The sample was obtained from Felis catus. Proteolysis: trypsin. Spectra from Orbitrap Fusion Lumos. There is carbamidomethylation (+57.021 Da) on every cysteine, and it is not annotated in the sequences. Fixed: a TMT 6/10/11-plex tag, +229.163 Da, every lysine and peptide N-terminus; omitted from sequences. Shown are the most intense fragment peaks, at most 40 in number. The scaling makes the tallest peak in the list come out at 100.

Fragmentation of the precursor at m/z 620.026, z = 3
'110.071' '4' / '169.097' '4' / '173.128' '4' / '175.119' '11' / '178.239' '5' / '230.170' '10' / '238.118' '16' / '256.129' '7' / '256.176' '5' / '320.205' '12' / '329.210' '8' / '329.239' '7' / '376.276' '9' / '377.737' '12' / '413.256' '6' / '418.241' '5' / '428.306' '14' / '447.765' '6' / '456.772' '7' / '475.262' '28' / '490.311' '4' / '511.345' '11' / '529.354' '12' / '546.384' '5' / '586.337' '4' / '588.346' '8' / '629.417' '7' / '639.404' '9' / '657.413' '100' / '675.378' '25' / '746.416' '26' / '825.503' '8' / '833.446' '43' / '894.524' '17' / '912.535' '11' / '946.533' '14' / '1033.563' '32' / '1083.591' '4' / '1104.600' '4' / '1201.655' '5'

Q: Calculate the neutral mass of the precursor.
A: That works out to 1857.056 Da: (m/z − 1.00728) × 3.

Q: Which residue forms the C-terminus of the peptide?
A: Arginine, i.e. R.

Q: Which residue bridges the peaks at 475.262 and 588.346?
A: Gap: 113.084 | Match: leucine or isoleucine (L/I) | Residue mass: 113.084

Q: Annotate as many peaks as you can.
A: y1 175.12, y4 418.24, y5 475.26, y6 588.35, y7 675.38, y8 746.42, y9 833.45, y10 946.53, y11 1033.56, y12 1104.60, y13 1201.66, b1 329.24, b2 428.31, b3 529.35, b4 657.41, b6 825.50, b7 912.54, b3-H2O 511.35, b4-H2O 639.40, b7-H2O 894.52, a4 629.42, int PA 169.10, int PAS-H2O 238.12, int PAS 256.13, whole tag 230.17

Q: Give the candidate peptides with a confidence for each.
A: VVTQPASLSASLGATAR
Probability: 0.99
Could also be: none close

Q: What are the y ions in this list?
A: y1, y4, y5, y6, y7, y8, y9, y10, y11, y12 and y13.

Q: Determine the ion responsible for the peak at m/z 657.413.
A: m/z 657.413 corresponds to b4, i.e. the first 4 residues (VVTQ), charge 1+.